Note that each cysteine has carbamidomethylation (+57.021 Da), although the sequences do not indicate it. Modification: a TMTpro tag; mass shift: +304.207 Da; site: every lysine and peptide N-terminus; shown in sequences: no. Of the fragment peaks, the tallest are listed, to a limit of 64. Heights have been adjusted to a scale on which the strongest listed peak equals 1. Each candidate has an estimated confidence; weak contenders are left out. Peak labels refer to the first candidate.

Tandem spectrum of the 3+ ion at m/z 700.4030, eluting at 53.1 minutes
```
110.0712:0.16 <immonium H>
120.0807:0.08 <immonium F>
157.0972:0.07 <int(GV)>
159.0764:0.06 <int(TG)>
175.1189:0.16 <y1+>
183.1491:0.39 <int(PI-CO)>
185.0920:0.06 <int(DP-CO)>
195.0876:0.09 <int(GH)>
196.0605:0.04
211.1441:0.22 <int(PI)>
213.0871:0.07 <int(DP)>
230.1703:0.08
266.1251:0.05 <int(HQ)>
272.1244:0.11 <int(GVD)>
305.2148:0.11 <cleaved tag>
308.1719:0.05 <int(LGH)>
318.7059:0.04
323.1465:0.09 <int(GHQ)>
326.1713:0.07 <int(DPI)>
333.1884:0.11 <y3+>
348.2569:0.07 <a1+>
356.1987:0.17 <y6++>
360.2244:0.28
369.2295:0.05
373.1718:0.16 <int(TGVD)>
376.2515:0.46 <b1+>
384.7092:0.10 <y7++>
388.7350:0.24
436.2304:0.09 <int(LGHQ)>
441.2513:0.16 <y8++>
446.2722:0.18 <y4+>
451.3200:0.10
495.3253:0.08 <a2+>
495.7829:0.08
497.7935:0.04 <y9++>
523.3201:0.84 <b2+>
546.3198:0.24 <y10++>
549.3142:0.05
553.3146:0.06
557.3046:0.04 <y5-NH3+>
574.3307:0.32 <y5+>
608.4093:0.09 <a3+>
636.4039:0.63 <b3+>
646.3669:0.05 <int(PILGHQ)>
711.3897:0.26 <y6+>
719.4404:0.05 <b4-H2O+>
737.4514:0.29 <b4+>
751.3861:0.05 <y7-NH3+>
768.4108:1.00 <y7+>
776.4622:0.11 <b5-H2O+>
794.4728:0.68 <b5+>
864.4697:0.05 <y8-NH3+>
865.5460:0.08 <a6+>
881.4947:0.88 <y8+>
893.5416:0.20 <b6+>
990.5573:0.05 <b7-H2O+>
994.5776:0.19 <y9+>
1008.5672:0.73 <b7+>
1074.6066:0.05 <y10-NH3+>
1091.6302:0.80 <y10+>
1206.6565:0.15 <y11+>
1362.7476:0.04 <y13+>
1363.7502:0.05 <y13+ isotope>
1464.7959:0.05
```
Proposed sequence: AFLTGVDPILGHQLSAR [very strong, 99%]
Error: +0.6 ppm
Matched intensity: 91%
Bonds covered: 15 of 16
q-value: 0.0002
Protein match: Integrator complex subunit 5 (Ints5, Q8CHT3)
Position in protein: 37-53
Protein's organism: Mus musculus
Precursor neutral mass: 2098.187 Da
Stretches of unproven order: S15-A16

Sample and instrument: The sample analysed here came from Mus musculus. Sample details: material: cerebellum; tmt mix: wild type and Fmr1 knockout. Protease: trypsin. Measured on Orbitrap Eclipse (HCD).